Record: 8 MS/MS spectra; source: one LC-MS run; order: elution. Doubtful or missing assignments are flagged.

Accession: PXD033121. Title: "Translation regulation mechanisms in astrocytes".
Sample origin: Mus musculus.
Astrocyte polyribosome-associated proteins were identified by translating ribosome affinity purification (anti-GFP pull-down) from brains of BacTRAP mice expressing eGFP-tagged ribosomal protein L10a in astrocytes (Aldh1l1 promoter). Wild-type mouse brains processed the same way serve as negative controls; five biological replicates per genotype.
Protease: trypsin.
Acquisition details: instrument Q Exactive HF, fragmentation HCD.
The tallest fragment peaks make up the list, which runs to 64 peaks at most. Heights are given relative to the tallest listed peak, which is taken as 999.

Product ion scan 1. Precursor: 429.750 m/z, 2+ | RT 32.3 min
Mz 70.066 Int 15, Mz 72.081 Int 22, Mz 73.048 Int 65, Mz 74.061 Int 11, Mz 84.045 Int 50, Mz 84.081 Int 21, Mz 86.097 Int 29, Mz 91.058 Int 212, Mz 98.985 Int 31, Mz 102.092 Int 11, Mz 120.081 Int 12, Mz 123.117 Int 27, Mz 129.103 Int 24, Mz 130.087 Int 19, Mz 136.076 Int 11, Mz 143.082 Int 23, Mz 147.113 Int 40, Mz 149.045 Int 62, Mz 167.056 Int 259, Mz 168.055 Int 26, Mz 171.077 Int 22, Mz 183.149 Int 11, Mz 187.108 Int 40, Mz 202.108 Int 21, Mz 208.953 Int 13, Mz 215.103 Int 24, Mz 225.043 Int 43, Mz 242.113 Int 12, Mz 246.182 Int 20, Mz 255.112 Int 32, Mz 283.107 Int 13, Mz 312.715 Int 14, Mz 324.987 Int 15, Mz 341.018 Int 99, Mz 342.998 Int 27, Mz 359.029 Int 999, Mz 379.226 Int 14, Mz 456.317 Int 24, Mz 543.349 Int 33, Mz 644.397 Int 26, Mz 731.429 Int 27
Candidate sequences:
1) (+26.02)-TSTSPIVK [40%]
2) anything else [60%]
Fragment matches: immonium P (70.066); immonium V (72.081); immonium T (74.061); immonium K-NH3 (84.081); immonium L/I (86.097); y1-H2O (129.103); y1-NH3 (130.087); y1 (147.113); a2 (187.108); b2 (215.103); y2 (246.182); y4 (456.317); y5 (543.349); y6 (644.397); y7 (731.429)

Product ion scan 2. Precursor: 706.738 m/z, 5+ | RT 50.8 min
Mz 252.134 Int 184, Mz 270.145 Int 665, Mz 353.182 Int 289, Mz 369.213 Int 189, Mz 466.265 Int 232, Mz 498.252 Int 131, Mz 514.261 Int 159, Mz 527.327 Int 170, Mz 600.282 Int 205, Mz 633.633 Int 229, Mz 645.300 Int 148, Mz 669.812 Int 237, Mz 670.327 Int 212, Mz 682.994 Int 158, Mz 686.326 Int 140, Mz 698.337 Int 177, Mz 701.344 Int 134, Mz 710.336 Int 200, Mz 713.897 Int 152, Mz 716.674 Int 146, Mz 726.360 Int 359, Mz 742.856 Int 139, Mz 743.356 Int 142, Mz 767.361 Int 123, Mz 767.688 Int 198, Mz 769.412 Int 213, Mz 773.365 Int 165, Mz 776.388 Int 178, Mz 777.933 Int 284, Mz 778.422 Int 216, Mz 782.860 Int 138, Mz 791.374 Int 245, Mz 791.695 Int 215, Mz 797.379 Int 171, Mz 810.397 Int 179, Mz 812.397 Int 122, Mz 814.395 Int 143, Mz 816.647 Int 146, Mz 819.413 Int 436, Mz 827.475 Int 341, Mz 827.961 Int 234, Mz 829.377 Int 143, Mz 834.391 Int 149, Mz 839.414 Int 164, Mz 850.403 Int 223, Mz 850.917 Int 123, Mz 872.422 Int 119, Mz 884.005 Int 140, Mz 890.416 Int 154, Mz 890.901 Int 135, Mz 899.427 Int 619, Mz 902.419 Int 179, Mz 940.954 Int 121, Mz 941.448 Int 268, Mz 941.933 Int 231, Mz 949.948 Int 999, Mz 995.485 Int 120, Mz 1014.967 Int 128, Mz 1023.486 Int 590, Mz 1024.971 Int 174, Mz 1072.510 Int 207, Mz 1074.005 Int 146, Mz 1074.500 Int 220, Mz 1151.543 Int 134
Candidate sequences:
1) (+42.01)-LNVQKSNWEAGNTFTC(+57.02)SVLHEGLHNHHTEK [40%]
2) anything else [60%]
Fragment matches: b2-H2O (252.134); b2 (270.145); b3 (369.213); b8-NH3(2+) (498.252); y4 (514.261); y16(3+) (633.633); y11(2+) (669.812); y12(2+) (726.360); b13(2+) (742.856); b13(2+) 13C (743.356); y20(3+) (773.365); y14-H2O(2+) (810.397); y14(2+) (819.413); y15-H2O(2+) (890.416); y15-NH3(2+) (890.901); y15(2+) (899.427); y7 (902.419); y16-H2O(2+) (940.954); y16-NH3(2+) (941.448); y16(2+) (949.948); b8-NH3 (995.485); y17-NH3(2+) (1014.967); y17(2+) (1023.486); y9 (1072.510); y18(2+) (1074.005); y18(2+) 13C (1074.500)

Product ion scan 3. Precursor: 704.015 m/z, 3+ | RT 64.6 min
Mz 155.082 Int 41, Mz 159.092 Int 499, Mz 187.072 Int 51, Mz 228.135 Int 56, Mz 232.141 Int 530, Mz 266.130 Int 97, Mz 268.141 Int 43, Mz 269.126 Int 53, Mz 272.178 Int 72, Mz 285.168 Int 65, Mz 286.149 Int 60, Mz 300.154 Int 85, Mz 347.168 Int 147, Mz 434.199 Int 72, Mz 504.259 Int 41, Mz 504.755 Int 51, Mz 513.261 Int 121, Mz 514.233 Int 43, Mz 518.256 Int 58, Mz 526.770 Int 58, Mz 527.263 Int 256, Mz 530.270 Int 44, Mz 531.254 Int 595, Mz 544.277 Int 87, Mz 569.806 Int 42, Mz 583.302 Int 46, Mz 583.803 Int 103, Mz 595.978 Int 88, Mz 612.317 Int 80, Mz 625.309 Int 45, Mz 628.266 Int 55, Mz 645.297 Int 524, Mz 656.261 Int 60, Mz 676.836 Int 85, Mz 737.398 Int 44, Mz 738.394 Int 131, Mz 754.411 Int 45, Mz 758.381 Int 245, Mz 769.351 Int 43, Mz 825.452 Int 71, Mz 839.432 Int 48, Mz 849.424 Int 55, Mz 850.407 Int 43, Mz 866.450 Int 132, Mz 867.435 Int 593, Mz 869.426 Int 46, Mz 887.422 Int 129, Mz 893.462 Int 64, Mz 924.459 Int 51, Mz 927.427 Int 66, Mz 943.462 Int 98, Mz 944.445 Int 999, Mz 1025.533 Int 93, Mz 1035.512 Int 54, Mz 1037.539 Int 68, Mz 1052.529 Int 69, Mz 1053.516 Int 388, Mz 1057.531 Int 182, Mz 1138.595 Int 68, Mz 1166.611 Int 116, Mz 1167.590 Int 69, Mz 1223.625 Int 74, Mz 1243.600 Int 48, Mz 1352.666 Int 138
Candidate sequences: unassigned

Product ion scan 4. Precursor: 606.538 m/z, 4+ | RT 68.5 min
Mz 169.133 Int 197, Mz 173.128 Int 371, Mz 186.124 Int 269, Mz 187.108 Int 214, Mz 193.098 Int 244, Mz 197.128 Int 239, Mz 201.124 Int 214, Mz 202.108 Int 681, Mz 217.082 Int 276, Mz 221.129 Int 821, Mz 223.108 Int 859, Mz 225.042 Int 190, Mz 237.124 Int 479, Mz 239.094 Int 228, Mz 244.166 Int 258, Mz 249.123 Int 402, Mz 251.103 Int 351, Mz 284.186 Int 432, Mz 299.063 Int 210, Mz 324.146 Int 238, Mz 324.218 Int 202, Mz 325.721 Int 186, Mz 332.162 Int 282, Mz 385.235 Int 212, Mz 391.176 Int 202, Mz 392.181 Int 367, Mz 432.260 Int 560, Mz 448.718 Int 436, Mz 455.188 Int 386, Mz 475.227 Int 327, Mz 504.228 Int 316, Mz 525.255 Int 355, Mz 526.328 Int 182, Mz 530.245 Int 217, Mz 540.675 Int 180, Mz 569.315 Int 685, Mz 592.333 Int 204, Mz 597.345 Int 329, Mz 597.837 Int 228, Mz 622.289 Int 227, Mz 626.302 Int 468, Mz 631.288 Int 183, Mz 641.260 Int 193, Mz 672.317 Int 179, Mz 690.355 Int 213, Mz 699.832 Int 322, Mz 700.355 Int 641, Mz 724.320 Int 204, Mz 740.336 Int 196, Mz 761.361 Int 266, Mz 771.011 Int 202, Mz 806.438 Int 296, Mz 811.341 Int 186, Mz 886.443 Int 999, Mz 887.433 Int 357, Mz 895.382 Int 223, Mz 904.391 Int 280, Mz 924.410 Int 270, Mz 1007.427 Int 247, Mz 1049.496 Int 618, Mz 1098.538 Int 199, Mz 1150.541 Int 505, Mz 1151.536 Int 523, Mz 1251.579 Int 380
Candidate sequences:
1) LSC(+57.02)K(+57.02)ASGYTFTTYWMHWVK [50%]
2) (+57.02)-LSC(+57.02)KASGYTFTTYWMHWVK [20%]
3) anything else [30%]
The site of the modification is ambiguous.
Fragment matches, assuming the first: a2 (173.128); b2 (201.124); y3 (432.260); b9-H2O(2+) (504.228); y7(2+) (525.255); y4 (569.315); y9(2+) (626.302); internal-WMHW (641.260); y10(2+) (699.832); y5 (700.355); b7 (761.361); y6 (886.443); b8 (924.410); y7 (1049.496); y8 (1150.541); y8 13C (1151.536); y9 (1251.579)

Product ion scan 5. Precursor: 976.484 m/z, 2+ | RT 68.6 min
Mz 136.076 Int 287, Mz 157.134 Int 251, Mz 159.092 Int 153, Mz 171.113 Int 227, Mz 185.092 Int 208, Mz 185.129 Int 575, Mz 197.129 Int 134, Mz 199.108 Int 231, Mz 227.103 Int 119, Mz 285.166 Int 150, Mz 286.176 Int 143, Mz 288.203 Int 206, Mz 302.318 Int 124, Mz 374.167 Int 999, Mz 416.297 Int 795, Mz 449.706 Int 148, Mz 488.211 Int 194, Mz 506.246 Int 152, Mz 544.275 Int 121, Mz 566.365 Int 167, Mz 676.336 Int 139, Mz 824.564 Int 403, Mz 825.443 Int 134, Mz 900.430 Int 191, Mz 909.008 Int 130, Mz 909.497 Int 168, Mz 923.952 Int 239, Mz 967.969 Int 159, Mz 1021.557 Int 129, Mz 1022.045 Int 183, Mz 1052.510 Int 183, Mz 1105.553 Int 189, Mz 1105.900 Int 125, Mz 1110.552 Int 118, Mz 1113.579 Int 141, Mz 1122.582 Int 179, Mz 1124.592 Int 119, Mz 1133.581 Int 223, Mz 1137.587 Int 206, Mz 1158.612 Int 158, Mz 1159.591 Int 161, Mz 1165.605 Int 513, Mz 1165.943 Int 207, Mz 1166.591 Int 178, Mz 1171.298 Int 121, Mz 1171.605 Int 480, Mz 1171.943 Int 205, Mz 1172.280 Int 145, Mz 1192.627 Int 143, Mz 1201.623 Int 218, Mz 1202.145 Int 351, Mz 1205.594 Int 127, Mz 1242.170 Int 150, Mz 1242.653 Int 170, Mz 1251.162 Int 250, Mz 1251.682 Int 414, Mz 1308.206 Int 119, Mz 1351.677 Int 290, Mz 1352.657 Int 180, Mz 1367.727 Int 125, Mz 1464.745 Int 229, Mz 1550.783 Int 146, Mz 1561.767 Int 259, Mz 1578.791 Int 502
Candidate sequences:
1) QRPGQGLEWIGEINPSNG [80%]
2) anything else [20%]
Fragment matches: immonium W (159.092); b2 (285.166); y4 (374.167); y5 (488.211); b12(2+) (676.336); y9 (900.430); precursor-NH3(2+) (967.969); b9 (1052.510); b10 (1165.605); b11-NH3 (1205.594); b12 (1351.677); b13 (1464.745); b14-NH3 (1561.767); b14 (1578.791)

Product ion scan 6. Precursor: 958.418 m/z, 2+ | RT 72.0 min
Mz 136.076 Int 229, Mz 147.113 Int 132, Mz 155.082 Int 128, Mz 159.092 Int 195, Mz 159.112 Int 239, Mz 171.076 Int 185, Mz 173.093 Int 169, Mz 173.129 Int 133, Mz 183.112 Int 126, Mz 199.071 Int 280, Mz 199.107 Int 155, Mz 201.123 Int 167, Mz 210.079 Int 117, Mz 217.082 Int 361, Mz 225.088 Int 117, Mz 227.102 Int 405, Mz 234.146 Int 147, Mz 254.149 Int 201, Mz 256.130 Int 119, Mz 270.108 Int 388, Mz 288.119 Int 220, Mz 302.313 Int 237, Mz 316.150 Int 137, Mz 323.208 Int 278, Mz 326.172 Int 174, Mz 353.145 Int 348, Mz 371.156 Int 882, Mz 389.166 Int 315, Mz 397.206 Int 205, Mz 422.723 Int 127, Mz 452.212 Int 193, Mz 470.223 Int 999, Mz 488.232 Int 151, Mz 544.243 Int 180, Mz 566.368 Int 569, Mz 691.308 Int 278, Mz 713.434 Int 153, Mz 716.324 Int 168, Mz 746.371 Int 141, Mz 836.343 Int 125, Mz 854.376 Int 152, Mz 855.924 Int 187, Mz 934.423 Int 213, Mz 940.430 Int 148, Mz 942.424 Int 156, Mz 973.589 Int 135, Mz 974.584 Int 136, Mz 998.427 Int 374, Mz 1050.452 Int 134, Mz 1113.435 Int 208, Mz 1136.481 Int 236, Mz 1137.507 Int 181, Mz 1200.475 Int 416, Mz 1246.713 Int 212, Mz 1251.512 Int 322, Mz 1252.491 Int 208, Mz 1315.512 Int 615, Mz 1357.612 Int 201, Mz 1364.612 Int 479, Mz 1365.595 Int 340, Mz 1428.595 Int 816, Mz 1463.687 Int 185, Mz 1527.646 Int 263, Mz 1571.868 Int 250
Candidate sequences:
1) N(+0.98)TATVLDSDGSYFM(+15.99)YSK [98%]
Theoretical neutral mass: 1914.8193 Da | Cleavages seen: 14 of 16
Fragment matches: immonium Y (136.076); y1 (147.113); internal-TA-H2O (155.082); internal-TA (173.093); internal-TV-CO (173.129); internal-TV-H2O (183.112); b2-H2O (199.071); internal-TV (201.123); b2 (217.082); y2 (234.146); b3-H2O (270.108); b3 (288.119); internal-LDS (316.150); b4-H2O (371.156); b4 (389.166); y3 (397.206); b5-H2O (470.223); b5 (488.232); y4 (544.243); y5 (691.308); y6 (854.376); y8-CH4SO (934.423); y8 (998.427); y9 (1113.435); y10-CH4SO (1136.481); y10 (1200.475); y11-CH4SO (1251.512); y11 (1315.512); y12 (1428.595); y13 (1527.646)

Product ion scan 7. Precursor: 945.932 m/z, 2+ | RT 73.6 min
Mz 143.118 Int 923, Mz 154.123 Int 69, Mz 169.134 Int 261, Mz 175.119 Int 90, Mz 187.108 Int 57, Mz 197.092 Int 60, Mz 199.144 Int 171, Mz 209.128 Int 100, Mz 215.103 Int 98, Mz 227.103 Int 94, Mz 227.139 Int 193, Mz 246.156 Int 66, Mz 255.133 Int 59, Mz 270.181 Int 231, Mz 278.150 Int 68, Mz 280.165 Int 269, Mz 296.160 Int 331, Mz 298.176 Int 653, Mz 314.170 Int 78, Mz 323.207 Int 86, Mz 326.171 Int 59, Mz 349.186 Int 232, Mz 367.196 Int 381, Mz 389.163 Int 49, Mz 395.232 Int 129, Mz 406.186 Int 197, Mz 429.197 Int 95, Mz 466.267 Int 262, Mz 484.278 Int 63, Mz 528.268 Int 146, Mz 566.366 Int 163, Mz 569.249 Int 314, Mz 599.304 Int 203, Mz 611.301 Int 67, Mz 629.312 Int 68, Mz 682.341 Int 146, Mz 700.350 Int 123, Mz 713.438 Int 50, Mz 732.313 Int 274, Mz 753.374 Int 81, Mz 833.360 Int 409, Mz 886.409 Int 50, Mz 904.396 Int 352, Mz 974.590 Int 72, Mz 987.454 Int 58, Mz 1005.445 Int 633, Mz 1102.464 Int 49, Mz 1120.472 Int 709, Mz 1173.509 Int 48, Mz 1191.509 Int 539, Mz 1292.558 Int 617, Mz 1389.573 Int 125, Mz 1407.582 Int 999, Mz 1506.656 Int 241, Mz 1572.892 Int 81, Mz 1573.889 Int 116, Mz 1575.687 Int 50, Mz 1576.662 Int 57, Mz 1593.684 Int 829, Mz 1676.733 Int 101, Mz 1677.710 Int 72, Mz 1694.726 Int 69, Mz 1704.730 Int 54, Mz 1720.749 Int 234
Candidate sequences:
1) (+26.02)-LNSVTTEDTATYYC(+57.02)AR [85%]
2) anything else [15%]
Theoretical neutral mass: 1889.8465 Da | Cleavages seen: 9 of 15
Fragment matches: y1 (175.119); y2 (246.156); y3-NH3 (389.163); y3 (406.186); y4 (569.249); y5 (732.313); b7-H2O (753.374); y6 (833.360); b8 (886.409); y7 (904.396); b9 (987.454); y8 (1005.445); y9-H2O (1102.464); y9 (1120.472)

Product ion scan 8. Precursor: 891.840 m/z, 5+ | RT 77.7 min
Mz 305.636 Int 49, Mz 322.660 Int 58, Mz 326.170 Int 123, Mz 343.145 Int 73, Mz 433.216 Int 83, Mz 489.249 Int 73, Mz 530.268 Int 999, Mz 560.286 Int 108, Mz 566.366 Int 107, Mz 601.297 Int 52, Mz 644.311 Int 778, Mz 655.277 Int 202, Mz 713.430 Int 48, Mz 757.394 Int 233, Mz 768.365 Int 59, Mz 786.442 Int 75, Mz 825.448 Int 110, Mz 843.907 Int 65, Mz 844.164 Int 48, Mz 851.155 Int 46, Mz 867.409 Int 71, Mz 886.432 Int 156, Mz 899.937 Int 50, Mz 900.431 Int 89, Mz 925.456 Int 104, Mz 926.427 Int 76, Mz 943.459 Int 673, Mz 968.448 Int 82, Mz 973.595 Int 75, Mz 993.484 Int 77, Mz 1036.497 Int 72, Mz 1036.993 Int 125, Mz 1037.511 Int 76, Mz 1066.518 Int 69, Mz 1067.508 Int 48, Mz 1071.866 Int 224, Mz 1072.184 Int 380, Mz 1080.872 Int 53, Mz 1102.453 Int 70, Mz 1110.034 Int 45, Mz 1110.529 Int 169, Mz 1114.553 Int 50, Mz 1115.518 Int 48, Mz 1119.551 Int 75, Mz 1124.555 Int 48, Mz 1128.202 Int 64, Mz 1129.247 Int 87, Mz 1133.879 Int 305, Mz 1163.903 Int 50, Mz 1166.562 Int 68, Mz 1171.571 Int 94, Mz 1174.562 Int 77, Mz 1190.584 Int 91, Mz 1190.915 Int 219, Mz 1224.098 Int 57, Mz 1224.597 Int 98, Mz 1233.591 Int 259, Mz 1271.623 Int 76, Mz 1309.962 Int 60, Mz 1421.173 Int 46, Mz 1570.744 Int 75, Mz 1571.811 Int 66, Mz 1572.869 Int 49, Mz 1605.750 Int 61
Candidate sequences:
1) LSC(+57.02)KASGYTFTSYWMHWVK(+14.02)QRPGQGLEWIGEINPSNGR [20%]
2) LSC(+57.02)KASGYTFTSYWMHWVKQRPGQGLE(+14.02)WIGEINPSNGR [5%]
3) LSC(+57.02)KASGYTFTSYWMHWVKQR(+14.02)PGQGLEWIGEINPSNGR [5%]
4) anything else [70%]
The site of the modification is ambiguous.
Fragment matches, assuming the first: y6(2+) (322.660); b3-H2O (343.145); y4 (433.216); b4 (489.249); y5 (530.268); b5 (560.286); y6 (644.311); y7 (757.394); b8 (867.409); y8 (886.432); y9-H2O (925.456); y9-NH3 (926.427); y9 (943.459); b9 (968.448); b10 (1115.518); b28(3+) (1133.879); b29(3+) (1171.571); b19(2+) (1174.562); b30(3+) (1190.584); b30(3+) 13C (1190.915); b31(3+) (1233.591)